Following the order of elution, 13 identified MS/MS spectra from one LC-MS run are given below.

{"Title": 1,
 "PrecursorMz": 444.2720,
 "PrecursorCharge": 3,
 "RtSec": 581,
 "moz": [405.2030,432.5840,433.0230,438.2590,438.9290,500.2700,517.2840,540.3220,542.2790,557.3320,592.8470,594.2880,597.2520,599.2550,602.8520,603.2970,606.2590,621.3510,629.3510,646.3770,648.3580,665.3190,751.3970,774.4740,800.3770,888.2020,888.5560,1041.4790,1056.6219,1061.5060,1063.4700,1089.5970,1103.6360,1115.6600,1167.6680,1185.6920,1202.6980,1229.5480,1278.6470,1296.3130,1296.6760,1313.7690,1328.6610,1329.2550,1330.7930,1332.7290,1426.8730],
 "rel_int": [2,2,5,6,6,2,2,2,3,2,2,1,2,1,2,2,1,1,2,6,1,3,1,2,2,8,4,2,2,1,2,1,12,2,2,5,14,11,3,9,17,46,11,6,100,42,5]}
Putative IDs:
#1 KVSELKEELKK: 99%
Cleavages seen: 5 of 10
Protein match: Heterogeneous nuclear ribonucleoprotein U (HNRNPU, Q00839)
Residues: 12-22
Order not fixed by the main ion series: S3-L5, E7-K10
Fragment ions: 438.2590 is p-H2O^3, 557.3320 is b5, 592.8470 is b10^2, 629.3510 is y5-NH3, 646.3770 is y5, 774.4740 is y6, 1103.6360 is y9, 1167.6680 is b10-NH3, 1185.6920 is y10-NH3, 1202.6980 is y10, 1330.7930 is p

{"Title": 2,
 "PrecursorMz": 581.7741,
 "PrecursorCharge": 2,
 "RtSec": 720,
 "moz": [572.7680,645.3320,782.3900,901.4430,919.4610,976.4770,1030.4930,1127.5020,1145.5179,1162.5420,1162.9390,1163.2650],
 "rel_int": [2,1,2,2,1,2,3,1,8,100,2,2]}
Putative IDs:
#1 GEGHHRVQEN: 90%
Cleavages seen: 6 of 9
Protein match: Secretogranin-1 (CHGB, P05060)
Residues: 442-451
Order not fixed by the main ion series: G1-E2, R6-Q8
Fragment ions: 572.7680 is p-H2O^2, 645.3320 is y5, 782.3900 is y6, 901.4430 is b8, 919.4610 is y7, 976.4770 is y8, 1030.4930 is b9, 1162.5420 is p

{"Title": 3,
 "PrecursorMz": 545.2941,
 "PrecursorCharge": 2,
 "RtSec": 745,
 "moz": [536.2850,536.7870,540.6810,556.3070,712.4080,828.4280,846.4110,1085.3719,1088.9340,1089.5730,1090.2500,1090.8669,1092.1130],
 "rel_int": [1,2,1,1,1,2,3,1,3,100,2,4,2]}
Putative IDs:
#1 VYDRPGASPK: 90%
Cleavages seen: 3 of 9
Protein match: Nuclear pore complex protein Nup160 (NUP160, Q12769)
Residues: 1150-1159
Order not fixed by the main ion series: V1-D3, P5-S8, P9-K10
Fragment ions: 536.2850 is p-H2O^2, 536.7870 is p-NH3^2, 556.3070 is y6, 712.4080 is y7, 828.4280 is b8-H2O, 846.4110 is b8, 1089.5730 is p

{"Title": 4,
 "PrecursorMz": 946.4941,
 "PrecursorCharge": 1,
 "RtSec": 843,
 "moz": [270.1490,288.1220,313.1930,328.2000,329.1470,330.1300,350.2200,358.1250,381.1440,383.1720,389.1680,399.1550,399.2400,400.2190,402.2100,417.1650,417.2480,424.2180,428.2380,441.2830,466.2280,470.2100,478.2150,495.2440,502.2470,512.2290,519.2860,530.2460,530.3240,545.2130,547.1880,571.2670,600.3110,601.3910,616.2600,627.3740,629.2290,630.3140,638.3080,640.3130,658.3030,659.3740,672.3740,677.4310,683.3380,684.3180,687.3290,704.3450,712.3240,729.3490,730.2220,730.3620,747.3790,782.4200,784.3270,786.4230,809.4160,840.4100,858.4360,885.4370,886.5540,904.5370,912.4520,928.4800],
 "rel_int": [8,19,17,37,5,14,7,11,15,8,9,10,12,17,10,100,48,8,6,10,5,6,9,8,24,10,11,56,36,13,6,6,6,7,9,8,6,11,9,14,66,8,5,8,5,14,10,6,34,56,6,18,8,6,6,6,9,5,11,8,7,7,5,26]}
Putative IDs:
#1 SEAEIQAKA: 99%
Cleavages seen: 5 of 8
Protein match: Plectin (PLEC, Q15149)
Residues: 1566-1574
Order not fixed by the main ion series: S1-A3, K8-A9
Fragment ions: 288.1220 is b3, 313.1930 is internal-IQA, 328.2000 is internal-QAK, 330.1300 is internal-EAE, 389.1680 is a4, 399.1550 is b4-H2O, 399.2400 is y4-H2O, 400.2190 is y4-NH3, 417.1650 is b4, 417.2480 is y4, 441.2830 is internal-IQAK, 502.2470 is a5, 512.2290 is b5-H2O, 530.2460 is b5, 530.3240 is y5, 630.3140 is a6, 640.3130 is b6-H2O, 658.3030 is b6, 659.3740 is y6, 712.3240 is b7-NH3, 729.3490 is b7, 730.3620 is b7+i, 840.4100 is b8-NH3, 928.4800 is p-H2O

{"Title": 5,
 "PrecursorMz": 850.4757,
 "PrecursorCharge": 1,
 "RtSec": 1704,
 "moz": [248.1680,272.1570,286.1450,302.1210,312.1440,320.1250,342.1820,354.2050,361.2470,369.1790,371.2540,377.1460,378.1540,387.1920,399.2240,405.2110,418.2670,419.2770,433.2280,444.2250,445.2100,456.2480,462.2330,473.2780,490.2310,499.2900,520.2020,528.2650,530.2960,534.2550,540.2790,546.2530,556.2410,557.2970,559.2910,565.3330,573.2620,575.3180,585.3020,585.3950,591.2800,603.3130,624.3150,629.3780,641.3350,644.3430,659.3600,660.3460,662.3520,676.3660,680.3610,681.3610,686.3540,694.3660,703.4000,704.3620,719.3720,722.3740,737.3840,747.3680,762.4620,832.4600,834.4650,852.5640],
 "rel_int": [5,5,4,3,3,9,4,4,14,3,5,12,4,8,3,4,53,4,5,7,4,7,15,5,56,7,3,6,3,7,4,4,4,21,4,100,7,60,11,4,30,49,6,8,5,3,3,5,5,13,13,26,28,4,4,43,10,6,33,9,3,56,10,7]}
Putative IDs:
#1 IGDFGLTK: 99%
Cleavages seen: 7 of 7
Order not fixed by the main ion series: none
Fragment ions: 272.1570 is internal-GLT, 286.1450 is b3, 320.1250 is internal-GDF, 361.2470 is y3, 377.1460 is internal-GDFG, 378.1540 is internal-GDFG+i, 418.2670 is y4, 419.2770 is y4+i, 462.2330 is a5, 490.2310 is b5, 565.3330 is y5, 575.3180 is a6, 585.3020 is b6-H2O, 603.3130 is b6, 662.3520 is y6-H2O, 676.3660 is a7, 680.3610 is y6, 686.3540 is b7-H2O, 704.3620 is b7, 719.3720 is y7-H2O, 737.3840 is y7, 832.4600 is p-H2O

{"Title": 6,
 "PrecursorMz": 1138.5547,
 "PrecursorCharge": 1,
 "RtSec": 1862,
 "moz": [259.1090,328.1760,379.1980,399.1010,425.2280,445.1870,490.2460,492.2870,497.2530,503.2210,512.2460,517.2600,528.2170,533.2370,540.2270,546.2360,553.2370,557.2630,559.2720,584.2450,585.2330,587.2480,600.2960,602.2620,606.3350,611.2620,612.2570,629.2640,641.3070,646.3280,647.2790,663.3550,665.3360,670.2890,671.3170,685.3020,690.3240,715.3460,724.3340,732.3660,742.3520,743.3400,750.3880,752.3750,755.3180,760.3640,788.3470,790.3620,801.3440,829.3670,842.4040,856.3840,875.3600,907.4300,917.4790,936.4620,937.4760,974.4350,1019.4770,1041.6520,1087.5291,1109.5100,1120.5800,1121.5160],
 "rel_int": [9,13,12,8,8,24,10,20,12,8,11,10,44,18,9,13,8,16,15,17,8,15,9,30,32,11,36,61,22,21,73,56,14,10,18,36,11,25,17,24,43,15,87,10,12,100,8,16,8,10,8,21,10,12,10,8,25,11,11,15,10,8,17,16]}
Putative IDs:
#1 TTWSGNIMTK: 99%
Cleavages seen: 6 of 9
Protein match: Endogenous retrovirus group 3 member 1 Env polyprotein (ERV3-1, Q14264)
Residues: 34-43
Order not fixed by the main ion series: M8-K10
Fragment ions: 259.1090 is internal-SGN, 379.1980 is y3, 445.1870 is internal-WSGN, 492.2870 is y4, 533.2370 is b5, 606.3350 is y5, 629.2640 is b6-H2O, 646.3280 is y6-NH3, 647.2790 is b6, 663.3550 is y6, 732.3660 is y7-H2O, 742.3520 is b7-H2O, 743.3400 is b7-NH3, 750.3880 is y7, 760.3640 is b7, 936.4620 is y8, 974.4350 is b9-H2O

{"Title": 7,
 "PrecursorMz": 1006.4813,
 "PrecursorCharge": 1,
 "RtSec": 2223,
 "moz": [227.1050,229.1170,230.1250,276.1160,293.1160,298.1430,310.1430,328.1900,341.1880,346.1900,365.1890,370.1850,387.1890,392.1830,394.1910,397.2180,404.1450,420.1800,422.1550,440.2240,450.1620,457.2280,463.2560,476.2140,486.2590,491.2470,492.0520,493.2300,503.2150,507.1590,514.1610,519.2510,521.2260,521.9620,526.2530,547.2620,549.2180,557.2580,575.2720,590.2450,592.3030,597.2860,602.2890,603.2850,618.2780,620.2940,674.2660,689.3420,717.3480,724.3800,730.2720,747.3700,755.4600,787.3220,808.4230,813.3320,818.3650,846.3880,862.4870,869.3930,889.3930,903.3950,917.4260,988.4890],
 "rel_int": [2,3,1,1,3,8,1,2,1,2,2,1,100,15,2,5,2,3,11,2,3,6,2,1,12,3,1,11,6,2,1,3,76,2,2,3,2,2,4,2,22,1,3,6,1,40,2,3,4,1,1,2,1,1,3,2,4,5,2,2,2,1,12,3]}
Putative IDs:
#1 VEYEVPEAA: 99%
Cleavages seen: 7 of 8
Protein match: Poly(U)-binding-splicing factor PUF60 (PUF60, Q9UHX1)
Residues: 175-183
Order not fixed by the main ion series: V1-E2
Fragment ions: 227.1050 is internal-PE, 229.1170 is b2, 293.1160 is internal-EY, 298.1430 is internal-PEA, 387.1890 is y4, 392.1830 is b3, 404.1450 is internal-EYE-H2O, 422.1550 is internal-EYE, 486.2590 is y5, 493.2300 is a4, 503.2150 is b4-H2O, 521.2260 is b4, 592.3030 is a5, 597.2860 is y6-H2O, 602.2890 is b5-H2O, 620.2940 is b5, 717.3480 is b6, 846.3880 is b7, 889.3930 is y8-H2O, 917.4260 is b8

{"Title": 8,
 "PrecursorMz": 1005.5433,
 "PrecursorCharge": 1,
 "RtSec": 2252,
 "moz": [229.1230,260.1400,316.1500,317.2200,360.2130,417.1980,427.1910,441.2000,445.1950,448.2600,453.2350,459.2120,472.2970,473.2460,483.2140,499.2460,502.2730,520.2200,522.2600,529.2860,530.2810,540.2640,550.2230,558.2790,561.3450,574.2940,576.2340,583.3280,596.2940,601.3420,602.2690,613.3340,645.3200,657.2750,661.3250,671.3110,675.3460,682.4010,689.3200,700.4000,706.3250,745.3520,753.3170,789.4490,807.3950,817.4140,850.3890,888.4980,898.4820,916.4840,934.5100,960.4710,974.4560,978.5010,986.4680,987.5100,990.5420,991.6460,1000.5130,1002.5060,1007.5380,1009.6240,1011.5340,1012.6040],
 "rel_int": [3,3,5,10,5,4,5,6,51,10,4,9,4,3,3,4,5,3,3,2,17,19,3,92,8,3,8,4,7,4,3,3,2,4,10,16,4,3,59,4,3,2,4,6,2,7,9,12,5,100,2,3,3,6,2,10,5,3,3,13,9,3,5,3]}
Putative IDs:
#1 SEVELMKVA: 99%
Cleavages seen: 7 of 8
Protein match: Ornithine decarboxylase (ODC1, P11926)
Residues: 135-143
Order not fixed by the main ion series: S1-E2
Fragment ions: 229.1230 is internal-EV, 260.1400 is internal-MK, 316.1500 is b3, 317.2200 is y3, 417.1980 is a4, 445.1950 is b4, 448.2600 is y4, 472.2970 is internal-LMKV, 473.2460 is internal-VELM, 502.2730 is internal-ELMK, 530.2810 is a5, 540.2640 is b5-H2O, 558.2790 is b5, 561.3450 is y5, 661.3250 is a6, 671.3110 is b6-H2O, 689.3200 is b6, 789.4490 is y7, 817.4140 is b7, 888.4980 is a8, 898.4820 is b8-H2O, 916.4840 is b8

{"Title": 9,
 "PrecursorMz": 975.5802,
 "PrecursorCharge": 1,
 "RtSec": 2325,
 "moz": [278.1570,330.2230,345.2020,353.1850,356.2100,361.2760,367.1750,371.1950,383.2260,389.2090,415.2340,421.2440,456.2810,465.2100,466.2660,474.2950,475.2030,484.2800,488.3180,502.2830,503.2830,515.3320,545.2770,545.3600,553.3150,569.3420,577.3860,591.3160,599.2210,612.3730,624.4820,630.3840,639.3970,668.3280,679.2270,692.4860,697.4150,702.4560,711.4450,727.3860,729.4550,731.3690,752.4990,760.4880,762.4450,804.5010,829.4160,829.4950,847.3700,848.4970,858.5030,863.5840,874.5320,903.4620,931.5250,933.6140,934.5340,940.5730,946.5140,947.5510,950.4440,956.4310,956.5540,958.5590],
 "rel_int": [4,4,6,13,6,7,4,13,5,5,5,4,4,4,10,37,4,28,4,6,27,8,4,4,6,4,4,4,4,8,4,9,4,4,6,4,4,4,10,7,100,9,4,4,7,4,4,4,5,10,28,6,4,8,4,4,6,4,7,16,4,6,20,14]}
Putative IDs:
#1 TLSSIKVEV: 99%
Cleavages seen: 6 of 8
Protein match: Matrix-remodeling-associated protein 5 (MXRA5, Q9NR99)
Residues: 1442-1450
Order not fixed by the main ion series: L2-S4
Fragment ions: 371.1950 is b4-H2O, 389.2090 is b4, 456.2810 is y4-H2O, 474.2950 is y4, 484.2800 is b5-H2O, 502.2830 is b5, 612.3730 is b6-H2O, 630.3840 is b6, 711.4450 is b7-H2O, 729.4550 is b7, 858.5030 is b8, 874.5320 is y8, 958.5590 is p-NH3

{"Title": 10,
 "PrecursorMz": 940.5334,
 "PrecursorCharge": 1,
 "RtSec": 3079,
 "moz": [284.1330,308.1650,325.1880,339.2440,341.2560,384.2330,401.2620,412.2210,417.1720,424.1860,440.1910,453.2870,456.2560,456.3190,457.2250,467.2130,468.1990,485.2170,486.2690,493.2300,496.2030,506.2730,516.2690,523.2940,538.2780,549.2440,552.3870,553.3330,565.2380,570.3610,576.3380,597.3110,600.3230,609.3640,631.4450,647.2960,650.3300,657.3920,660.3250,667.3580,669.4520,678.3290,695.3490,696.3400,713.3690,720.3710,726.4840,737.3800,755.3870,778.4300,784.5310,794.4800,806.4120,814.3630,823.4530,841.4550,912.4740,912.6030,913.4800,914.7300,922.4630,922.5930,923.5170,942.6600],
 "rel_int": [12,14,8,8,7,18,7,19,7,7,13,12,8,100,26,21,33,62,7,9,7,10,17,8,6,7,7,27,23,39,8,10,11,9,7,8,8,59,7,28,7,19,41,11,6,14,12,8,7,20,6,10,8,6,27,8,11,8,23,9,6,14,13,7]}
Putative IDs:
#1 PWSNPLKV: 99%
Cleavages seen: 5 of 7
Protein match: tRNA (guanine(6)-N(2))-methyltransferase THUMP3 (THUMPD3, Q9BV44)
Residues: 125-132
Order not fixed by the main ion series: P1-W2, P5-L6
Fragment ions: 284.1330 is b2, 325.1880 is internal-NPL, 339.2440 is internal-PLK, 341.2560 is y3-H2O, 412.2210 is internal-SNPL, 453.2870 is internal-NPLK, 456.3190 is y4, 457.2250 is a4, 467.2130 is b4-H2O, 485.2170 is b4, 553.3330 is y5-NH3, 565.2380 is b5-NH3, 570.3610 is y5, 657.3920 is y6, 667.3580 is a6, 678.3290 is b6-NH3, 695.3490 is b6, 806.4120 is b7-NH3, 823.4530 is b7, 923.5170 is p-NH3

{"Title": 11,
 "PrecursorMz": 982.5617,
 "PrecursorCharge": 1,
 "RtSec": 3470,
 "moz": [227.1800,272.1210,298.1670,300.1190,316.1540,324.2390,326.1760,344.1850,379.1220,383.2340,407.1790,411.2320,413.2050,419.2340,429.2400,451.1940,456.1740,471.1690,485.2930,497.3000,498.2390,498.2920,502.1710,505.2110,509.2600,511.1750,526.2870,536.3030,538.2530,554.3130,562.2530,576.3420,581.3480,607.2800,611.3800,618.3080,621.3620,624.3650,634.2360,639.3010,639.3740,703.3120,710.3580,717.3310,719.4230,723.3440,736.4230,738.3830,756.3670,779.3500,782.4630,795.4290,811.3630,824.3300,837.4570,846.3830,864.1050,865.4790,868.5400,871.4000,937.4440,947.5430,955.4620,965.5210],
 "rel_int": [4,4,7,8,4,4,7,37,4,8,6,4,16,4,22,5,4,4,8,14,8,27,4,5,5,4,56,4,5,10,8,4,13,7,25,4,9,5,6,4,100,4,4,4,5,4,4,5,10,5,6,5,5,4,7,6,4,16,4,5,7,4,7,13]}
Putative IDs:
#1 LLSDPIPEV: 98%
Cleavages seen: 6 of 8
Protein match: Regulatory-associated protein of mTOR (RPTOR, Q8N122)
Residues: 607-615
Order not fixed by the main ion series: S3-D4
Fragment ions: 227.1800 is b2, 300.1190 is internal-SDP, 316.1540 is internal-LSD, 326.1760 is y3-H2O, 344.1850 is y3, 411.2320 is b4-H2O, 413.2050 is internal-LSDP, 429.2400 is b4, 498.2920 is a5, 526.2870 is b5, 536.3030 is y5-H2O, 554.3130 is y5, 611.3800 is a6, 621.3620 is b6-H2O, 639.3740 is b6, 736.4230 is b7, 738.3830 is y7-H2O, 756.3670 is y7, 865.4790 is b8, 965.5210 is p-NH3

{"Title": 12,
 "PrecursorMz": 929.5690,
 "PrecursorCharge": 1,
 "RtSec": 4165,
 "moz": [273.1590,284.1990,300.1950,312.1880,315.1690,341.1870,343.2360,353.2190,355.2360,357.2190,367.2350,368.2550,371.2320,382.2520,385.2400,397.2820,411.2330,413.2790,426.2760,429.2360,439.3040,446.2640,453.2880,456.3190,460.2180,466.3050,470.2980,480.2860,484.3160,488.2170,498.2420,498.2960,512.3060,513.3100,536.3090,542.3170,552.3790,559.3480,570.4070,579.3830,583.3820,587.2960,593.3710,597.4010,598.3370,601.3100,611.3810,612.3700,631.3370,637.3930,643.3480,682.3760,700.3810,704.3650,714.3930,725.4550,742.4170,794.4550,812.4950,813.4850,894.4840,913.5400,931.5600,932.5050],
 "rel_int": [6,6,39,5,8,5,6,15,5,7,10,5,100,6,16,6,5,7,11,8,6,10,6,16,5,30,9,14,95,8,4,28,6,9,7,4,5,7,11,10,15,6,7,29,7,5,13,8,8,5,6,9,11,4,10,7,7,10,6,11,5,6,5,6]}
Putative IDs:
#1 SLVAILQSV: 99%
Cleavages seen: 6 of 8
Protein match: Interferon alpha-inducible protein 27-like protein 1 (IFI27L1, Q96BM0)
Residues: 66-74
Order not fixed by the main ion series: S1-V3
Fragment ions: 284.1990 is internal-LVA, 300.1950 is b3, 315.1690 is y3-H2O, 343.2360 is a4, 353.2190 is b4-H2O, 355.2360 is internal-ILQ, 371.2320 is b4, 397.2820 is internal-LVAI, 426.2760 is internal-AILQ, 429.2360 is y4-NH3, 446.2640 is y4, 456.3190 is a5, 466.3050 is b5-H2O, 484.3160 is b5, 542.3170 is y5-NH3, 559.3480 is y5, 597.4010 is b6, 612.3700 is y6-H2O, 725.4550 is b7, 812.4950 is b8

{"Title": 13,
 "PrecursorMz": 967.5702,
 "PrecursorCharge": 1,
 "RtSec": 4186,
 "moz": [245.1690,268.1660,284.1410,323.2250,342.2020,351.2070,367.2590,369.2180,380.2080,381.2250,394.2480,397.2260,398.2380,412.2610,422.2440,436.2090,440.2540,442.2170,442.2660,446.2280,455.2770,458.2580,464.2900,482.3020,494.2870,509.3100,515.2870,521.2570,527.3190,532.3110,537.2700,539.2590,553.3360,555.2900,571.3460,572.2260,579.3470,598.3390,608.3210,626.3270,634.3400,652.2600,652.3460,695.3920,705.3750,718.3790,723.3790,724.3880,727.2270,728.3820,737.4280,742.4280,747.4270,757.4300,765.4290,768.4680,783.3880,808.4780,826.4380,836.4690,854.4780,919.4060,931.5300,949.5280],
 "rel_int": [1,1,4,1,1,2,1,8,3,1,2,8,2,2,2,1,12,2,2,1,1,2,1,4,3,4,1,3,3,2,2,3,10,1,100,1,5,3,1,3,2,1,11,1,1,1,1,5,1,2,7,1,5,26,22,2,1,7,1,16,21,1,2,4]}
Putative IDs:
#1 IPWPGTLAI: 99%
Cleavages seen: 6 of 8
Protein match: PHD finger protein 21A (PHF21A, Q96BD5)
Residues: 543-551
Order not fixed by the main ion series: P4-T6
Fragment ions: 284.1410 is internal-PW, 369.2180 is internal-PGTL, 397.2260 is b3, 440.2540 is internal-PGTLA, 539.2590 is internal-PWPGT, 553.3360 is y6-H2O, 571.3460 is y6, 634.3400 is b6-H2O, 652.3460 is b6, 737.4280 is a7, 747.4270 is b7-H2O, 757.4300 is y7, 765.4290 is b7, 808.4780 is a8, 836.4690 is b8, 854.4780 is y8

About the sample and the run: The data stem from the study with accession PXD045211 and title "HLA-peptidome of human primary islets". Species of origin: Homo sapiens. Recorded for this sample: material: pancreatic islets; clinical group: non-diabetic donor; treatment: none (untreated); extract: HLA class I-bound peptides (W6/32 immunoprecipitation). Digestion: none; peptides measured without protease treatment. Instrument of acquisition: timsTOF SCP.